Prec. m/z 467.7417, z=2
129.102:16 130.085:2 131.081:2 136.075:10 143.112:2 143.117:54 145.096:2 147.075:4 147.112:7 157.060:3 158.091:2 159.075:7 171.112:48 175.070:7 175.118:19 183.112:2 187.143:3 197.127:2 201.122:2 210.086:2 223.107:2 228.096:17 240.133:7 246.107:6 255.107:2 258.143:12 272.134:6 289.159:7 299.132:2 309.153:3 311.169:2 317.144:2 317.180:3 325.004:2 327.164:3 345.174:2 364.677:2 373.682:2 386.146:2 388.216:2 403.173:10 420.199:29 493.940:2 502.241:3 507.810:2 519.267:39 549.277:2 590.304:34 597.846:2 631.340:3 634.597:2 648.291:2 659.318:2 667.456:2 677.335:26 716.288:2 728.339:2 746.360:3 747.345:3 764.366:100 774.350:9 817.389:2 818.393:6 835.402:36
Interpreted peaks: 175.12 -> y1 +R; 289.16 -> y2 +N; 420.20 -> y3 +M; 519.27 -> y4 +V; 590.30 -> y5 +A; 677.34 -> y6 +S; 764.37 -> y7 +S; 835.40 -> y8 +A; 171.11 -> b2 +VA; 258.14 -> b3 +S; 345.17 -> b4 +S; 158.09 -> y1-NH3; 272.13 -> y2-NH3; 403.17 -> y3-NH3; 502.24 -> y4-NH3; 659.32 -> y6-H2O; 746.36 -> y7-H2O; 747.35 -> y7-NH3; 373.68 -> y7-H2O++; 817.39 -> y8-H2O; 240.13 -> b3-H2O; 327.16 -> b4-H2O; 143.12 -> a2; 317.18 -> a4; 131.08 -> internal AS-CO; 147.08 -> internal SS-CO; 157.06 -> internal SS-H2O; 159.08 -> internal AS; 175.07 -> internal SS; 228.10 -> internal ASS-H2O; 246.11 -> internal ASS; 317.14 -> internal ASSA
Peptide candidates: {"VASSAVMNR": "99%"}
Elemental formula: C37H67N13O13S
Precursor error: -1.4 ppm
Explained intensity: 83%
Cleavages seen: 8 of 8
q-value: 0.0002
From protein: Nucleoporin NUP2 (NUP2, P32499)
Residues: 30-38
Protein's organism: Saccharomyces cerevisiae
Order not fixed by the main ion series: none

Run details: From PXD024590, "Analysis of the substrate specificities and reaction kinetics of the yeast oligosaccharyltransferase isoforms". The sample derives from Saccharomyces cerevisiae. The sample: strain: BY4742 derivative; material: purified oligosaccharyltransferase complex; genotype: OST3 complex only (ost6 deletion, OST3 overexpression, OST4-1D4 tag); extract: tryptic peptides, EndoH deglycosylated. Digestion of the proteins employed trypsin. Acquired on Q Exactive with HCD.